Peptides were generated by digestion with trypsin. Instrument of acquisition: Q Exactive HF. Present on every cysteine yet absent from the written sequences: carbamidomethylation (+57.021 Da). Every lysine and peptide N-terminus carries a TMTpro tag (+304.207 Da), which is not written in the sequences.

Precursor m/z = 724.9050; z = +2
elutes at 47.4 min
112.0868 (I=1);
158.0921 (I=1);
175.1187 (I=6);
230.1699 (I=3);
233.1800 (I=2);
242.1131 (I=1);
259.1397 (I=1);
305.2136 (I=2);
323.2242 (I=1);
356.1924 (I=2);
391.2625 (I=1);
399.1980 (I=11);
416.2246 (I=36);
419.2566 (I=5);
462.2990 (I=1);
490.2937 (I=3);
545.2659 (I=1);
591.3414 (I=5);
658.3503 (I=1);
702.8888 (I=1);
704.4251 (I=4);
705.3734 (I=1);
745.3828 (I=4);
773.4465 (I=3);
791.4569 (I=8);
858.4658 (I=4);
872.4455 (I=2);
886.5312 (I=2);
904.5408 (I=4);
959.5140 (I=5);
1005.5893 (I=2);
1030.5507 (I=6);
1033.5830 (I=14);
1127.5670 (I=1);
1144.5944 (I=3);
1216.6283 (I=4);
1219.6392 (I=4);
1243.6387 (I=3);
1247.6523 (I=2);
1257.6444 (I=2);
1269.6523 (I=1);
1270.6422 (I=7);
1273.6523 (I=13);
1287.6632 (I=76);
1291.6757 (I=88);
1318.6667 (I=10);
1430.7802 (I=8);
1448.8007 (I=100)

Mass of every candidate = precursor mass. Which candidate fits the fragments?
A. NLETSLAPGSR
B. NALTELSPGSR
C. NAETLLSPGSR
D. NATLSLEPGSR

Chosen: D (NATLSLEPGSR). Matched b and y ions by option: 5 for A, 9 for B, 7 for C and 15 for D.

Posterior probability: 99%
Marked peaks: {"y1": 175.1187, "y4": 416.2246, "y5": 545.2659, "y6": 658.3503, "y7": 745.3828, "y8": 858.4658, "y9": 959.5140, "y10": 1030.5507, "b1": 419.2566, "b2": 490.2937, "b3": 591.3414, "b4": 704.4251, "b5": 791.4569, "b6": 904.5408, "b7": 1033.5830, "y1-NH3": 158.0921, "y4-NH3": 399.1980, "b5-H2O": 773.4465, "b6-H2O": 886.5312, "a1": 391.2625, "a2": 462.2990, "a7": 1005.5893, "parent": 1448.8007, "int. PGS": 242.1131, "imm(R-NH3)": 112.0868, "tag ion": 305.2136}